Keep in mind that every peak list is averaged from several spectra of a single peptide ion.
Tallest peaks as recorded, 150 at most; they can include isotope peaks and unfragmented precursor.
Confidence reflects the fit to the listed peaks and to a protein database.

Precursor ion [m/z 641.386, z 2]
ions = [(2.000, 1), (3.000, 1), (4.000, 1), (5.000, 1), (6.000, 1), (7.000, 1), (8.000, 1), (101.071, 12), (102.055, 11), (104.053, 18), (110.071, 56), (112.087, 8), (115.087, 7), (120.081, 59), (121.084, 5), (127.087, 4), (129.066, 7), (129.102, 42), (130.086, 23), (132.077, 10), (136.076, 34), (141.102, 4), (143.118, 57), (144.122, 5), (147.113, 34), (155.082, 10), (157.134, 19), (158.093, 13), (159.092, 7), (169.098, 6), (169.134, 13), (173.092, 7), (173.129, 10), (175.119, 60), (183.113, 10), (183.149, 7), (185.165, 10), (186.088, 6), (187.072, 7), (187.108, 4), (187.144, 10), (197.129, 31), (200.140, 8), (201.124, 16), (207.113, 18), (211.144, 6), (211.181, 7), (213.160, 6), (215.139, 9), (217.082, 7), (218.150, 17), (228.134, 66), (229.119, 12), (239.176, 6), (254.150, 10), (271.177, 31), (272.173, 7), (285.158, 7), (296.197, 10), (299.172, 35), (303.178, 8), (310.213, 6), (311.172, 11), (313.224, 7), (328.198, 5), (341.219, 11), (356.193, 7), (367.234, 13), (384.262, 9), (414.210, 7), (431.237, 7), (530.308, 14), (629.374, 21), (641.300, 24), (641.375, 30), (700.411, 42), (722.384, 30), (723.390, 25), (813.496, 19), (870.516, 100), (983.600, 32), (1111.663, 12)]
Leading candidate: GLGAIGLAVVQGAR (99%)
PTMs: none
Formula: C56H100N18O16
Theoretical neutral mass: 1280.7565 Da
Intensity explained: 43%
Protein match: S-(hydroxymethyl)glutathione dehydrogenase (frmA, P25437)
Residues: 194-207
Fragment matches: imm. Q (101.071) | imm. R-NH3 (112.087) | a2 (143.118) | a2 M+1 (144.122) | y1-NH3 (158.093) | y1 (175.119) | a3 (200.140) | b3 (228.134) | a4 (271.177) | internal VQG (285.158) | b4 (299.172) | y3 (303.178) | internal GLAV (341.219) | internal VQGA (356.193) | y4-NH3 (414.210) | y4 (431.237) | y5 (530.308) | y6 (629.374) | y7 (700.411) | y8 (813.496) | y9 (870.516) | y10 (983.600) | y12 (1111.663)

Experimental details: Taxonomy: Escherichia coli. Fragmentation: HCD.